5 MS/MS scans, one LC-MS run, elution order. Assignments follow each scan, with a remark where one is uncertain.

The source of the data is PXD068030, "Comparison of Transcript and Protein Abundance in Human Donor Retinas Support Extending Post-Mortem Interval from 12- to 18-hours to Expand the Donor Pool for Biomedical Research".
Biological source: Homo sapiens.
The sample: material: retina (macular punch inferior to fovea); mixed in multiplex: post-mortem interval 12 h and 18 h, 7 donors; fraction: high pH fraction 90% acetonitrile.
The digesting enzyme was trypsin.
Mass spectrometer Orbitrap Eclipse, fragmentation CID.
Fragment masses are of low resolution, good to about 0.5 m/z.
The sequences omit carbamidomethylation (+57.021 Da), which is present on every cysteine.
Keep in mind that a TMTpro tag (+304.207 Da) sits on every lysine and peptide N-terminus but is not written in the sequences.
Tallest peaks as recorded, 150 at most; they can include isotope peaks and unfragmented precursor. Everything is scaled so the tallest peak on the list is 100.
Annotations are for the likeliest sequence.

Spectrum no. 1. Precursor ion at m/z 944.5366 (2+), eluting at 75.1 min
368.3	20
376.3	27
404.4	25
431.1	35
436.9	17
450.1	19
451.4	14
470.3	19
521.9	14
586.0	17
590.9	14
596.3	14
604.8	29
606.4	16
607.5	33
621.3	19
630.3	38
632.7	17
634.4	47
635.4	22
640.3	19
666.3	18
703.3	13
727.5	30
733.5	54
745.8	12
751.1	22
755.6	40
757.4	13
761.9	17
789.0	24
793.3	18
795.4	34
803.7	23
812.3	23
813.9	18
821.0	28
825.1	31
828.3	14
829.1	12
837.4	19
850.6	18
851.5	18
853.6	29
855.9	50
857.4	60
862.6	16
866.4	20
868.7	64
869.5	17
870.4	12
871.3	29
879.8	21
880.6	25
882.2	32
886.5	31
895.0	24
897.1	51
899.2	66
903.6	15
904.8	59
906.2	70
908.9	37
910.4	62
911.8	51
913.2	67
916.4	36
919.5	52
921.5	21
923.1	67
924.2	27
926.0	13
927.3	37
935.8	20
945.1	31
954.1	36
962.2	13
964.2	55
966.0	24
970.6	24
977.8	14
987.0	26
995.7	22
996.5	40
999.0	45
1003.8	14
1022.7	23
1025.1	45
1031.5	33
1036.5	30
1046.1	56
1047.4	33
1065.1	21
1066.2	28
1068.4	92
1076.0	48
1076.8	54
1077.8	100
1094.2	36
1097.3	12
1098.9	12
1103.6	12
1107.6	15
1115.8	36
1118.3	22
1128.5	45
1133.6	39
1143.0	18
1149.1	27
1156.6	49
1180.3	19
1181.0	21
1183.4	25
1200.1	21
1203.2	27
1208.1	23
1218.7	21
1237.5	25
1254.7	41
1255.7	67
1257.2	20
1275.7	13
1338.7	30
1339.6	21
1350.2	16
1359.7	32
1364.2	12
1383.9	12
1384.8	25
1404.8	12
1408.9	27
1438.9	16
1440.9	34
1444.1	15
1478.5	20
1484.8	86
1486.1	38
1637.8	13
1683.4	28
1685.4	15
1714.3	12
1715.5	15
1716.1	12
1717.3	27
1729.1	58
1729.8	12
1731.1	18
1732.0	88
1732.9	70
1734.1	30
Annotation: y4 at 431.1 | y7 at 755.6 | y8 at 868.7 | y11 at 1254.7 | y12 at 1383.9 | y13 at 1484.8 | b1 at 404.4 | b3 at 634.4 | b4 at 733.5 | b5 at 919.5 | b7 at 1133.6 | y6-H2O at 640.3 | a1 at 376.3 | a3 at 606.4 | precursor-H2O++ at 935.8 | b3 iso1 at 635.4 | y8 iso1 at 869.5
Assignment: VTEVWTLPQVAGQR
Confidence in the match: strong, 90%
Molecular formula: C79[13C]7H139N21[15N]2O24; Monoisotopic mass: 1887.0539 Da; Error: +2.5 ppm; Bonds covered: 8 of 13; Measured neutral mass: 1887.059 Da

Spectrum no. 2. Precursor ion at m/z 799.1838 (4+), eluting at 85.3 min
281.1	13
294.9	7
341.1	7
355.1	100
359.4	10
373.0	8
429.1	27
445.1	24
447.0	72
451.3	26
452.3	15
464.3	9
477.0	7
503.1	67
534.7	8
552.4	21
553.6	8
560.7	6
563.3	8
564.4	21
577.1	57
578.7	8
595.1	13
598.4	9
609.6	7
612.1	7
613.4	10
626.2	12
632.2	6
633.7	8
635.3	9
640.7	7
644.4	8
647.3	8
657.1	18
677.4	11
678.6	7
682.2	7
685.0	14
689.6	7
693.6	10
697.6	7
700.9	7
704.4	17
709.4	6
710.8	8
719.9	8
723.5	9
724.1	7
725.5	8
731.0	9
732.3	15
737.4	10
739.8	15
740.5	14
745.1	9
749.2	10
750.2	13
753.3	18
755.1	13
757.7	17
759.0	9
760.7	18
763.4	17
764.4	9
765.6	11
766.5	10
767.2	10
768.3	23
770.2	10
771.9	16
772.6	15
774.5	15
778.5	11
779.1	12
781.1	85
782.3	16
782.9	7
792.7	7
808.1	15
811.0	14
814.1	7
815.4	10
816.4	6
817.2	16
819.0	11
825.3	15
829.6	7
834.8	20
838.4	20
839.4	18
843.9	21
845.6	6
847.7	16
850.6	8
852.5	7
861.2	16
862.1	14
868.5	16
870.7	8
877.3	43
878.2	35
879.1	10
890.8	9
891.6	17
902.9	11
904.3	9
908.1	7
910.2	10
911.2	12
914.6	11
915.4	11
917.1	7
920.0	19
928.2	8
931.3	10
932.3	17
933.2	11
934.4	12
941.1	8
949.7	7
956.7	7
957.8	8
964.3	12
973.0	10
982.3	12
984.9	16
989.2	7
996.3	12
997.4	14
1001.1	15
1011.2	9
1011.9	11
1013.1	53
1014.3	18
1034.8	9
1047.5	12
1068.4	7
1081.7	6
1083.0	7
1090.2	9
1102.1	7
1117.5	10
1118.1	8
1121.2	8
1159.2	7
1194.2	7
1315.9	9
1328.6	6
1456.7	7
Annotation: y15++ at 817.2 | y16++ at 852.5 | b2 at 447.0 | b4 at 635.3 | b14++ at 781.1 | b21++ at 1121.2 | b5-H2O at 704.4
Assignment: AASTSMVPVAVTAAVAPVLSINSDFSDLR
Confidence in the match: weak, 60%
Measured neutral mass: 3192.706 Da

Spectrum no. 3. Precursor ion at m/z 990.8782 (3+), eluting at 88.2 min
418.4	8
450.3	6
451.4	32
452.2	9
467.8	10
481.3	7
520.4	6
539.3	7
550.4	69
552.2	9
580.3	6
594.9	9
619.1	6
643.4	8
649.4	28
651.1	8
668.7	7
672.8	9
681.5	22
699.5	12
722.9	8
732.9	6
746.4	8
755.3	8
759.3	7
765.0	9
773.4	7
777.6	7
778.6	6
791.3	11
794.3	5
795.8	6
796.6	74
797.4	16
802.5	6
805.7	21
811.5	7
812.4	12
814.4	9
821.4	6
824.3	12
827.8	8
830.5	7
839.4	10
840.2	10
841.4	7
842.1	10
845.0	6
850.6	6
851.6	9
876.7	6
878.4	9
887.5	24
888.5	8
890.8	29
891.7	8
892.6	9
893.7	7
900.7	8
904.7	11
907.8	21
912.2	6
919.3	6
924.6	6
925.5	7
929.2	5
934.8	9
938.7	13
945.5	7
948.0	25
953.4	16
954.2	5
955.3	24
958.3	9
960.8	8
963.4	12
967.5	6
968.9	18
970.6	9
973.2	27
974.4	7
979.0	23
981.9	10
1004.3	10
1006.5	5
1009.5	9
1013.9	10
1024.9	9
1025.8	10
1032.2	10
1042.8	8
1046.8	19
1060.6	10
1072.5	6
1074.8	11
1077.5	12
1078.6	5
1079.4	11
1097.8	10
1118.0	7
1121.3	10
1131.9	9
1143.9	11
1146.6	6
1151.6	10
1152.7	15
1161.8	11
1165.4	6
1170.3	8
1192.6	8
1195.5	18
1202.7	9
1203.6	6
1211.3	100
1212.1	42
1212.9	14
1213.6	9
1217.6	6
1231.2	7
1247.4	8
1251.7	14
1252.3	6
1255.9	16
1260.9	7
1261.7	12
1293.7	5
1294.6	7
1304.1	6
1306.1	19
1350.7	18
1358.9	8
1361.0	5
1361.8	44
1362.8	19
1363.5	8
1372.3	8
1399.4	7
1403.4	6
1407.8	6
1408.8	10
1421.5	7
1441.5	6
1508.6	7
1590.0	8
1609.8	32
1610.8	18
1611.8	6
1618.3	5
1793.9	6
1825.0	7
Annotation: y1 at 451.4 | y2 at 550.4 | y3 at 649.4 | y4 at 777.6 | y5 at 890.8 | y7 at 1046.8 | y10 at 1361.8 | y10++ at 681.5 | y14++ at 839.4 | y16++ at 948.0 | y17++ at 1004.3 | b1 at 418.4 | b7 at 1077.5 | b9 at 1293.7 | b10 at 1350.7 | b11 at 1407.8 | b12++ at 755.3 | b13 at 1609.8 | b13++ at 805.7 | b15 at 1793.9 | b19++ at 1097.8 | b20++ at 1161.8 | b21++ at 1211.3 | b22++ at 1260.9 | b13-H2O++ at 796.6 | y1 iso1 at 452.2 | y5 iso1 at 891.7 | b7 iso1 at 1078.6 | y10 iso1 at 1362.8 | b13 iso1 at 1610.8
Assignment: IELCSGLSEGGTTPSMGVLQVVK
Confidence in the match: very strong, 99%
Molecular formula: C116[13C]14H222N28[15N]4O41S2; Monoisotopic mass: 2969.6063 Da; Error: +2.2 ppm; Bonds covered: 15 of 22; Measured neutral mass: 2969.613 Da

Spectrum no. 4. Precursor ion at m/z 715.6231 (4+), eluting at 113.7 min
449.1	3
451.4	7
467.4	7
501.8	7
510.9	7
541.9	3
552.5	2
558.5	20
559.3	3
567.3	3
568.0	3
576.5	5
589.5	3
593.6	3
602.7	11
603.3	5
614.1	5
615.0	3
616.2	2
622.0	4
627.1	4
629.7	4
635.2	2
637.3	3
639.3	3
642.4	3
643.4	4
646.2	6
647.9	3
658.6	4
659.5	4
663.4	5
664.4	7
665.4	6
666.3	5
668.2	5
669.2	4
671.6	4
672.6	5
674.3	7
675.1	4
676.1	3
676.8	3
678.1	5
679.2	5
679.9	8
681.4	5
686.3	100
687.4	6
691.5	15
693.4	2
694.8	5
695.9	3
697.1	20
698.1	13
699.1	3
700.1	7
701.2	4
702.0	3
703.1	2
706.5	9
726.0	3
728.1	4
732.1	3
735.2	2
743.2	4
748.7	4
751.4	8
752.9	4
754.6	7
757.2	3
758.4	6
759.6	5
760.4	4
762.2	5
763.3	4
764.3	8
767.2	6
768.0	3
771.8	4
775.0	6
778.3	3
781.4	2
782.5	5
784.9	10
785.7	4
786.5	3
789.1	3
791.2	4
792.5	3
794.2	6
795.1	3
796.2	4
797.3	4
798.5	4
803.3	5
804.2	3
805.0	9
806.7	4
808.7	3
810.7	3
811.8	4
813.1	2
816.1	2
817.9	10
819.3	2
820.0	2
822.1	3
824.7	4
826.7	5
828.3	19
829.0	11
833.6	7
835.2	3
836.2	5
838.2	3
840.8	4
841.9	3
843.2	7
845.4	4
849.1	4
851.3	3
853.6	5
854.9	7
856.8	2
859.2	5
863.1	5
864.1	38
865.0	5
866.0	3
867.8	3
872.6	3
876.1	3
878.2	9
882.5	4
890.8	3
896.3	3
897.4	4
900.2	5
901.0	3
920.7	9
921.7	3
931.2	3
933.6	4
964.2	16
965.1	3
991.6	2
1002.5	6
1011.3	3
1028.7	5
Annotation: y14++ at 784.9 | y15++ at 828.3 | y16++ at 864.1 | y17++ at 920.7 | y18++ at 964.2 | y19+++ at 686.3 | b4 at 691.5 | b13++ at 817.9 | b3-H2O or b8-H2O++ at 558.5
Assignment: TAVDLESLASQLTADLQEVSGDHR
Confidence in the match: strong, 90%
Molecular formula: C114[13C]7H200N32[15N]2O45; Monoisotopic mass: 2858.4582 Da; Error: +1.8 ppm; Bonds covered: 8 of 23; Measured neutral mass: 2858.463 Da

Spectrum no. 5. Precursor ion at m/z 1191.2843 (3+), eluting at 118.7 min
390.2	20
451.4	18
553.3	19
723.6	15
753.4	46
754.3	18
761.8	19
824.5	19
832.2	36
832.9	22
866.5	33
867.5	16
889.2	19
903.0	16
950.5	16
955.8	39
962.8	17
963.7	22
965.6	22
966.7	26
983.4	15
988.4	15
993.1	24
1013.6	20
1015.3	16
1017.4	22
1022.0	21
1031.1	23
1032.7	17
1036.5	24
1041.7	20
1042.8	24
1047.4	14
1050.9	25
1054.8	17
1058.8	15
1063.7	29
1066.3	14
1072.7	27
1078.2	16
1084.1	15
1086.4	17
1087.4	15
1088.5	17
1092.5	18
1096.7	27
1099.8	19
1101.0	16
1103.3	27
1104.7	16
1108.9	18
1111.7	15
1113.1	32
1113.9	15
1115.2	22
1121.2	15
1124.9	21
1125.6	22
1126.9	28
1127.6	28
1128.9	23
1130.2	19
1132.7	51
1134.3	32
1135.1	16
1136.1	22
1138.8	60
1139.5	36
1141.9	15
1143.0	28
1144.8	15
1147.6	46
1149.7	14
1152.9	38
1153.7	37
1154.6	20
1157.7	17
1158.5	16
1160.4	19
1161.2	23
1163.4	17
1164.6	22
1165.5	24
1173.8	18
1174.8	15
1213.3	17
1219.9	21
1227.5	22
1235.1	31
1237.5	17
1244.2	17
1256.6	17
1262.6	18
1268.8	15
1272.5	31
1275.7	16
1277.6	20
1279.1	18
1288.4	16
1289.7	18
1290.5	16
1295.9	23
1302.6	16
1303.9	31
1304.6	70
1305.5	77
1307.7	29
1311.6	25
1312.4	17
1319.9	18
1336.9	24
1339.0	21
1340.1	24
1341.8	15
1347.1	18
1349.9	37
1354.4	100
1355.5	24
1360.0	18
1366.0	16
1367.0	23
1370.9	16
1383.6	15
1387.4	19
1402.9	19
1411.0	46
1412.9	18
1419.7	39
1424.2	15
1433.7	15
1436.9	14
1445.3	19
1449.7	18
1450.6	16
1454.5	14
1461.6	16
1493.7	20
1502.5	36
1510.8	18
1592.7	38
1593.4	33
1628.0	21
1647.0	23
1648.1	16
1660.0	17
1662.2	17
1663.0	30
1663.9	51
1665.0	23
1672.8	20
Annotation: y4 at 390.2 | y7 at 753.4 | y8 at 866.5 | y9 at 965.6 | y10 at 1036.5 | y11 at 1164.6 | y12 at 1277.6 | y18++ at 955.8 | b8 at 1302.6 | b9 at 1449.7 | b19++ at 1268.8 | b20++ at 1304.6 | y5 or b2 at 553.3 | y7 iso1 at 754.3 | y8 iso1 at 867.5 | b9 iso1 at 1450.6
Assignment: M[+15.9949]TQIMFETFNVPAMYVAIQAVLSLYASGR
Confidence in the match: weak, 50%
Alternatives: MTQIM[+15.9949]FETFNVPAMYVAIQAVLSLYASGR (very weak, 35%)
The site of the modification is ambiguous.
Measured neutral mass: 3570.831 Da